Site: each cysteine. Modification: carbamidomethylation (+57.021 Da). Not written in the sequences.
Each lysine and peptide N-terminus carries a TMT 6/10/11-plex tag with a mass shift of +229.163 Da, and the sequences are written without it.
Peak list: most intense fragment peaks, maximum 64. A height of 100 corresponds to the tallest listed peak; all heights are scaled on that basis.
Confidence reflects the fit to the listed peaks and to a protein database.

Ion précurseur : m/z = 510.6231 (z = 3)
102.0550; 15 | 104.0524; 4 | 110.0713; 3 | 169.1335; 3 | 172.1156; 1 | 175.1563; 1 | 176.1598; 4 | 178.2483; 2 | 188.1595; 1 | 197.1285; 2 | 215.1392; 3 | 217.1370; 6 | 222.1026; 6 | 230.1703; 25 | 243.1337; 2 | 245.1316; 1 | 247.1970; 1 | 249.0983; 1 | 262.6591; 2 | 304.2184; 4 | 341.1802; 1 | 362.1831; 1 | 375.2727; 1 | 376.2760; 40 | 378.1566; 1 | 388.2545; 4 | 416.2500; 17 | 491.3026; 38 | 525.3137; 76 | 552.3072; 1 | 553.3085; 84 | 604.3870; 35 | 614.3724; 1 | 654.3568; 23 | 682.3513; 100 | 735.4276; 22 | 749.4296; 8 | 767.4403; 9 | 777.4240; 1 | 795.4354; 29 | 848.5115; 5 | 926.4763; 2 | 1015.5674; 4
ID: WHELMLDK - confident
Elemental formula: C65[13C]8H114N14[15N]2O17S
Theoretical neutral mass: 1528.8478 Da
Precursor error: -0.2 ppm
Matched intensity: 92%
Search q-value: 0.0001
From protein: Acid ceramidase (ASAH1, Q13510)
Location: 62-69
Taxon: Homo sapiens
Precursor neutral mass: 1528.847 Da
Order taken from the database: none
Fragment matches:
m/z 102.06: immonium E
m/z 104.05: immonium M
m/z 110.07: immonium H
m/z 215.14: int EL-CO
m/z 217.14: int LM-CO
m/z 230.17: cleaved tag
m/z 243.13: int EL
m/z 245.13: int LM
m/z 376.28: y1
m/z 388.25: a1
m/z 416.25: b1
m/z 491.30: y2
m/z 525.31: a2
m/z 553.31: b2
m/z 604.39: y3
m/z 654.36: a3
m/z 682.35: b3
m/z 735.43: y4
m/z 767.44: a4
m/z 777.42: b4-H2O
m/z 795.44: b4
m/z 848.51: y5
m/z 926.48: b5

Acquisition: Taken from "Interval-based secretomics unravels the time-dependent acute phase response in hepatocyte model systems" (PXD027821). The sample comes from Homo sapiens. Conditions of this sample: material: secretome (cell culture supernatant). The peptides come from proteins digested with trypsin. Acquisition instrument: Q Exactive.